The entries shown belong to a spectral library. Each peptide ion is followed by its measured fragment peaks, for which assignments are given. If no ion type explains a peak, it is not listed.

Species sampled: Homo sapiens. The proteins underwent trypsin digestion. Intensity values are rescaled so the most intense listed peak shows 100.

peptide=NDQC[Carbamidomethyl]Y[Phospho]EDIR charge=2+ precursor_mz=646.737
935.335 ... 100 "y6",
775.301 ... 76 "y5",
532.200 ... 44 "y7(2+)",
532.274 ... 30 "y4",
514.260 ... 22 "y4-H2O",
1046.358 ... 22 "y7-NH3",
589.711 ... 19 "y8(2+)",
757.288 ... 14 "y5-H2O",
523.683 ... 13 "y7-NH3(2+)",
918.298 ... 12 "y6-NH3",
288.207 ... 11 "y2",
637.737 ... 10 "prec-H2O(2+)",
459.651 ... 7 "y6-NH3(2+)",
1005.256 ... 7 "b7"
P(correct): 99%